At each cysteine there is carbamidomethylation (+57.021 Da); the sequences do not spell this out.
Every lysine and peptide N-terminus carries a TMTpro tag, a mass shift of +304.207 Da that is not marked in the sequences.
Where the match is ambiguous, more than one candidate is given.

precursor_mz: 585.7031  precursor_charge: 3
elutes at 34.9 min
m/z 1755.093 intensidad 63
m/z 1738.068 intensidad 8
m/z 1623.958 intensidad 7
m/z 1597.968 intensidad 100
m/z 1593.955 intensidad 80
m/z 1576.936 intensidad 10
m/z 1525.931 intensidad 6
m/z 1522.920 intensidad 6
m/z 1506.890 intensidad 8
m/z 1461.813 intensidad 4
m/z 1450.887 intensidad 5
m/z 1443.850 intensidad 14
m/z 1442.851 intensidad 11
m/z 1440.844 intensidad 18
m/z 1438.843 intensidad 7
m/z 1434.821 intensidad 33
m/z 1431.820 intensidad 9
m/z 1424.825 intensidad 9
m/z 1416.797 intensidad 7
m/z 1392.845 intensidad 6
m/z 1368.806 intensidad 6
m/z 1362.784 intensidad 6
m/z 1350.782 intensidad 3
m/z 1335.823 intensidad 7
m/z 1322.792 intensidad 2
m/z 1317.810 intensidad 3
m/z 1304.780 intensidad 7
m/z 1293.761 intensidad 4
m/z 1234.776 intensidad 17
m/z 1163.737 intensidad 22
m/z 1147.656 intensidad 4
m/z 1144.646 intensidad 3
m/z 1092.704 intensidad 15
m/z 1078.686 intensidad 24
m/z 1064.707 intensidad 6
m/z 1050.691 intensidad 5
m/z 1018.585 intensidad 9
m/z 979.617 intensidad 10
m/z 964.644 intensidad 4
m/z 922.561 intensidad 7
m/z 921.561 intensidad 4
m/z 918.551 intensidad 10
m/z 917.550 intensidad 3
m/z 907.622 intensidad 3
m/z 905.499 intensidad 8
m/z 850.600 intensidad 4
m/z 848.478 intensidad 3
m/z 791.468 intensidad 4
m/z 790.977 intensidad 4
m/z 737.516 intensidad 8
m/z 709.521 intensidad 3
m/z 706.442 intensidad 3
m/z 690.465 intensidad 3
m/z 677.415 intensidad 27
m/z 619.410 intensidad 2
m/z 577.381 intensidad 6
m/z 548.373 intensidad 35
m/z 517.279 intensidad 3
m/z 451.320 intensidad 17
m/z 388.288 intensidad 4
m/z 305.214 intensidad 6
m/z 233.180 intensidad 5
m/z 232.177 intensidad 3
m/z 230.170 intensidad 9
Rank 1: KLGGNPEK (firm, 99%)
Formula: C60[13C]21H138N14[15N]6O21
Calculated monoisotopic mass: 1754.0872 Da
Matched intensity: 26%
Cleavages seen: 6 of 7
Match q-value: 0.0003
Measured neutral mass: 1754.087 Da
Order taken from the database: P6-E7
Fragment matches:
451.320,y1+
677.415,y3+
848.478,y5+
905.499,y6+
1018.585,y7+
737.516,b1+
850.600,b2+
907.622,b3+
964.644,b4+
1078.686,b5+
1304.780,b7+
709.521,a1+
1050.691,a5+
1755.093,precursor+
305.214,intact tag

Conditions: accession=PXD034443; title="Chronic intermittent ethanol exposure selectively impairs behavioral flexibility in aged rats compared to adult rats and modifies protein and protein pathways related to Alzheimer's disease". The sample was prepared from Rattus norvegicus. Recorded for this sample: material: hippocampus; time: aged (70 weeks old at start); tmt mix: ethanol gavage and water gavage rats; fraction: 15. Peptides were generated by digestion with trypsin. Note that the instrument was Q Exactive HF.